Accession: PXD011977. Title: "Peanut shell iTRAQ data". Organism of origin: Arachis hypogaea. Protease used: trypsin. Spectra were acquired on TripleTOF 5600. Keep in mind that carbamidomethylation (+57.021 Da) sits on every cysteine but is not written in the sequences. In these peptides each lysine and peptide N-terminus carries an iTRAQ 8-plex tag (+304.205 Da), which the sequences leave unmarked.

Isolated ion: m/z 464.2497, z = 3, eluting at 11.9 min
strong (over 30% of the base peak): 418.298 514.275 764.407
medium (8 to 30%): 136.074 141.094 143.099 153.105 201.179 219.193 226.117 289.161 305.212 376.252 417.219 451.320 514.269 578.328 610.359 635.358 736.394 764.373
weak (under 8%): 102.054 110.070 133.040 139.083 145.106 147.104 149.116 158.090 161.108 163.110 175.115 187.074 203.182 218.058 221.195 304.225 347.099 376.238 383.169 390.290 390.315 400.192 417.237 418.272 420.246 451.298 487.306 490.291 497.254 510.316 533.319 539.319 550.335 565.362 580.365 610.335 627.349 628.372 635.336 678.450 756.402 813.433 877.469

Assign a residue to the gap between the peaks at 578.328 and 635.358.
With a residue mass of 57.021, glycine (G) matches the gap of 57.030.

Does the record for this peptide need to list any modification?
None to report.

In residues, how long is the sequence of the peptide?
Residues: 10.

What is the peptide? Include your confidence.
  LCGEIPQGGR: secure

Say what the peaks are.
102.054 = imm. E, 158.090 = y_1-NH3, 175.115 = y_1, 218.058 = int CG, 226.117 = int PQ, 289.161 = y_3, 305.212 = cleaved tag, 400.192 = y_4-NH3, 417.219 = y_4, 418.298 = b_1, 497.254 = y_5-NH3, 514.275 = y_5, 550.335 = a_2, 578.328 = b_2, 610.335 = y_6-NH3, 627.349 = y_6, 635.358 = b_3, 736.394 = a_4, 756.402 = y_7, 764.407 = b_4, 813.433 = y_8, 877.469 = b_5

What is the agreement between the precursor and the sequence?
The theoretical m/z is 464.2520, which gives an error of -4.9 ppm.

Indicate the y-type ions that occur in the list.
y1, y3, y4, y5, y6, y7 and y8.

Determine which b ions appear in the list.
b1, b2, b3, b4 and b5.

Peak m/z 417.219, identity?
The peak at m/z 417.219 is the ion y_4, which here means the last 4 residues (QGGR), charge 1+.